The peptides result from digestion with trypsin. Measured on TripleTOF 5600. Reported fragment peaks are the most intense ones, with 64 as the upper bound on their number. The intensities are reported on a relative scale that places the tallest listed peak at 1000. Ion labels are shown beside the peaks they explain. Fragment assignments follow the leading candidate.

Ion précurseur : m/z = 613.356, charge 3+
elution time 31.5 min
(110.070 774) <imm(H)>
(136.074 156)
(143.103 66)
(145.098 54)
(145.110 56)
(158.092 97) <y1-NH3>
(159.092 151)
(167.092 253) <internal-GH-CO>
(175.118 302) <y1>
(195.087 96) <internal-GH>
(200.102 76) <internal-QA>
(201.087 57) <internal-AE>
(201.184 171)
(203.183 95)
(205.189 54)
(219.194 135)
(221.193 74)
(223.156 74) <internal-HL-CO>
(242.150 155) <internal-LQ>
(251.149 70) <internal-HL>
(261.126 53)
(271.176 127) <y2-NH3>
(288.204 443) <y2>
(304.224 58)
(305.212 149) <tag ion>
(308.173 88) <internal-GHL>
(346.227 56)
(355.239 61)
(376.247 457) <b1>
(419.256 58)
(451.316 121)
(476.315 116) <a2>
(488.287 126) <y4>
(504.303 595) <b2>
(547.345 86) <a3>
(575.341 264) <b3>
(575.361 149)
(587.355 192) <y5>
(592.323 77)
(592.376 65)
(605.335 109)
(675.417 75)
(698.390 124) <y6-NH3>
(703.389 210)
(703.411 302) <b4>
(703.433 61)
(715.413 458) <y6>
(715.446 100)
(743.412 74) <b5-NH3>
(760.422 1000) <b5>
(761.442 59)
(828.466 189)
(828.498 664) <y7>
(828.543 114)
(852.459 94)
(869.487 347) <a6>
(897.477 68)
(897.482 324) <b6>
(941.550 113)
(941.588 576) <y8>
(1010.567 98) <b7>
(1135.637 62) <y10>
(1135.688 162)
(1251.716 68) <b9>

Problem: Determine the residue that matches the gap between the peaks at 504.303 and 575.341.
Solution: A residue mass of 71.037, that of alanine (A), matches the observed gap of 71.038.

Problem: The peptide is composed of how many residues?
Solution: Residue count: 14.

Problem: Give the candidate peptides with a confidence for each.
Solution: [iTRAQ8plex]-AQAQGHLLQVAELR
Confidence in the match: 99%

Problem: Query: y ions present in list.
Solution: y1, y2, y4, y5, y6, y7, y8 and y10.